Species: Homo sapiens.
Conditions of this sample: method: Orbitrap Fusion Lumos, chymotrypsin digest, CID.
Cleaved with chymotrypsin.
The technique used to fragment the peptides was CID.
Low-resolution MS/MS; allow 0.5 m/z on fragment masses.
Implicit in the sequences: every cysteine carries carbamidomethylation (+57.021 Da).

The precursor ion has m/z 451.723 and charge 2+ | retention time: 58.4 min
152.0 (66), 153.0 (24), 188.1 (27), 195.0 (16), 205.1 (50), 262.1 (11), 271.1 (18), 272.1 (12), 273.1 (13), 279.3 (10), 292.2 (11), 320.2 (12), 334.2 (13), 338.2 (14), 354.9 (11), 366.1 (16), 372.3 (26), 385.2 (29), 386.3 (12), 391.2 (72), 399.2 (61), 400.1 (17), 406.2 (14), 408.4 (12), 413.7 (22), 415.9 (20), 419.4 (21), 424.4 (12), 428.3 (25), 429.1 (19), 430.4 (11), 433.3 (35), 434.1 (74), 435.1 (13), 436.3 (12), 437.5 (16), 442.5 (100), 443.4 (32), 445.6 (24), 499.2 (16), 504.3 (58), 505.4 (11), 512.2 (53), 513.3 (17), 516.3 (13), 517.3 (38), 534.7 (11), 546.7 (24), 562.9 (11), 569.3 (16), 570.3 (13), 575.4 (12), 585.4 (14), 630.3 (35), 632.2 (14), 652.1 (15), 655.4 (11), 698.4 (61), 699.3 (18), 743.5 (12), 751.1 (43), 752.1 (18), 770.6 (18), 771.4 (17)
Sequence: AAGAQLGEW
Estimated confidence: very high
Elemental formula: C40H59N11O13
Theoretical neutral mass: 901.4294 Da
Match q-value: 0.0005
Specificity: one end was not made by the enzyme
Order taken from the database: A1-A4
What each peak is: y1 = 205.1, b4 = 271.1, y2 = 334.2, y3 = 391.2, b5 = 399.2, b5 13C = 400.1, precursor-H2O²⁺ = 442.5, y4 = 504.3, y4 13C = 505.4, b6 = 512.2, b6 13C = 513.3, b7 = 569.3, y5 = 632.2, b8 = 698.4, b8 13C = 699.3